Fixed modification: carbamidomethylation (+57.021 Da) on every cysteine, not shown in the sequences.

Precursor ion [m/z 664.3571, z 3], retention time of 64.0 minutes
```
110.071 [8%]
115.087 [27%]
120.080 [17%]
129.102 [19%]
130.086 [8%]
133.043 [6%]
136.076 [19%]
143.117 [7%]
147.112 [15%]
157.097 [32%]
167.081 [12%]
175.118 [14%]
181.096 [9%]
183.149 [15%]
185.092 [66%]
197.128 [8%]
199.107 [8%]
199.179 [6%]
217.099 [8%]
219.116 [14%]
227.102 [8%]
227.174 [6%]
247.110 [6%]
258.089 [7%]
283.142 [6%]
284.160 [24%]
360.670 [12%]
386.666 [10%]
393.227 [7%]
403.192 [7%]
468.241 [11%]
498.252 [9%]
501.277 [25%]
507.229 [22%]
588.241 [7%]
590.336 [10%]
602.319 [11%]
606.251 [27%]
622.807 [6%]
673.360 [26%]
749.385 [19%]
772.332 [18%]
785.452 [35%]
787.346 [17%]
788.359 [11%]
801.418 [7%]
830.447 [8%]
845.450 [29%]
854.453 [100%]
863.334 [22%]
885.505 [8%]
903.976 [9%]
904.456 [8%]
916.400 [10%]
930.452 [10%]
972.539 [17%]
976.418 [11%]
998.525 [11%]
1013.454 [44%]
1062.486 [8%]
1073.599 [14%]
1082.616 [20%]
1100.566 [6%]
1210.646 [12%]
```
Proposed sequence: SPVPITADHTSVLATPQTR (confidence 0.99)
Modifications: none; Molecular formula: C86H143N25O29; Mass error: +0.6 ppm; Intensity explained: 45%; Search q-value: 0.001; From protein: mitochondrial processing peptidase (AXG93_3873s1270, A0A176VI01); Organism: Marchantia polymorpha
Fragment matches:
ion	m/z
imm. H	110.07
a(2)	157.10
b(2)-H2O	167.08
y(1)	175.12
internal TP-H2O	181.10
b(2)	185.09
internal PV	197.13
internal TP	199.11
b(3)	284.16
internal PITAD	498.25
y(4)	501.28
y(5)	602.32
y(6)	673.36
y(14)++	749.39
y(16)-H2O++	845.45
y(16)++	854.45
y(8)	885.51
y(17)++	903.98
y(9)	972.54
y(10)	1073.60
y(11)	1210.65

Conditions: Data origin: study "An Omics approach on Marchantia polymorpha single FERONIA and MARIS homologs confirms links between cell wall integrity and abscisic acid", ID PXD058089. The origin of the sample is Marchantia polymorpha. Experimental condition: run type: fraction series; material: thallus with rhizoids; pooled conditions: Tak-1, Tak-2, Mpfer-1, Mpmri-1; extract: strong cation exchange fractionation; fraction: SCX fraction 6. The digestion used trypsin. Which instrument and fragmentation? Q Exactive Plus and HCD.